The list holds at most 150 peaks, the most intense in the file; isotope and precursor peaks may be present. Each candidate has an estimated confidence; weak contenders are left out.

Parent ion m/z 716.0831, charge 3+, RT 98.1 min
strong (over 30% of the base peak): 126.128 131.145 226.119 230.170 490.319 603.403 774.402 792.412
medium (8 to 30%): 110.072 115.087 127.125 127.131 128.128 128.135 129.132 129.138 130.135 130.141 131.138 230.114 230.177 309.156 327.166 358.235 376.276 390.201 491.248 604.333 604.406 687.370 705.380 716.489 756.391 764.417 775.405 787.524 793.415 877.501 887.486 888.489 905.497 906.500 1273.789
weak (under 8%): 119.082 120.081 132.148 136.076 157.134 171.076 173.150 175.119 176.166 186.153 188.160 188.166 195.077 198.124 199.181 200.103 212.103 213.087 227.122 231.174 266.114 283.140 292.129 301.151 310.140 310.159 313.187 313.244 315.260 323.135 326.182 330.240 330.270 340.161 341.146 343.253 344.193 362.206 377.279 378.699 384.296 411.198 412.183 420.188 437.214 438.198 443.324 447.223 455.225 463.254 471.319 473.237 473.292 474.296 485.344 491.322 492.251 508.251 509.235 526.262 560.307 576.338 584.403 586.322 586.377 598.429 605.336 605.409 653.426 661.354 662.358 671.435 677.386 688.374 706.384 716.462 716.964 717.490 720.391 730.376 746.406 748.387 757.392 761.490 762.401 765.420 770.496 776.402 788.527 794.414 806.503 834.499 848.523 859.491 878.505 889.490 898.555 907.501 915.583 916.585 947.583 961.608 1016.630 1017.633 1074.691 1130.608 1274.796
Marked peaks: [(376.276, "y1 +K[+229.1629]"), (490.319, "y2 +N"), (603.403, "y3 +L"), (787.524, "y5 +AL"), (915.583, "y6 +Q"), (1016.630, "y7 +T"), (390.201, "b1 +[+229.1629]-C[+57.0215]"), (491.248, "b2 +T"), (604.333, "b3 +L"), (705.380, "b4 +T"), (792.412, "b5 +S"), (905.497, "b6 +I"), (1130.608, "b8 +PQ"), (473.292, "y2-17"), (586.377, "y3-17"), (770.496, "y5-17"), (898.555, "y6-17"), (473.237, "b2-18"), (586.322, "b3-18"), (687.370, "b4-18"), (774.402, "b5-18"), (887.486, "b6-18"), (362.206, "a1"), (463.254, "a2"), (576.338, "a3"), (677.386, "a4"), (764.417, "a5"), (877.501, "a6"), (198.124, "int. PQ-28"), (200.103, "int. QA"), (212.103, "int. QT-18"), (226.119, "int. PQ"), (230.114, "int. QT"), (283.140, "int. TQA-18"), (301.151, "int. TQA"), (309.156, "int. PQT-18"), (313.187, "int. QAL"), (327.166, "int. PQT"), (455.225, "int. PQTQ"), (526.262, "int. PQTQA"), (230.170, "cleaved tag"), (126.128, "reporter"), (127.125, "reporter"), (127.131, "reporter"), (128.128, "reporter"), (128.135, "reporter"), (129.132, "reporter"), (129.138, "reporter"), (130.135, "reporter"), (130.141, "reporter"), (131.138, "reporter"), (131.145, "reporter"), (132.148, "reporter M+1"), (227.122, "int. PQ M+1"), (231.174, "cleaved tag M+1"), (310.159, "int. PQT-18 M+1"), (377.279, "y1 M+1"), (474.296, "y2-17 M+1"), (491.322, "y2 M+1"), (492.251, "b2 M+1"), (604.406, "y3 M+1"), (605.336, "b3 M+1"), (605.409, "y3 M+2"), (688.374, "b4-18 M+1"), (706.384, "b4 M+1"), (765.420, "a5 M+1"), (775.405, "b5-18 M+1"), (776.402, "b5-18 M+2"), (788.527, "y5 M+1"), (793.415, "b5 M+1"), (794.414, "b5 M+2"), (878.505, "a6 M+1"), (888.489, "b6-18 M+1"), (889.490, "b6-18 M+2"), (906.500, "b6 M+1"), (907.501, "b6 M+2"), (916.585, "y6 M+1"), (1017.633, "y7 M+1")]
Proposed peptide: [+229.1629]-C[+57.0215]TLTSIPQTQALLNK[+229.1629] (99%)
Formula: C88[13C]8H166N22[15N]2O28S
Error: +1.9 ppm
Share of listed intensity explained: 78%
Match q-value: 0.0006
Protein's organism: Homo sapiens
Residues the ladder does not order: P7-Q8, A11-L12

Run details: The sample comes from Homo sapiens. Conditions of this sample: run type: fraction series; material: cells; fraction: 7. Digestion enzyme: trypsin. For these measurements the instrument was Q Exactive HF and fragmentation was done by HCD.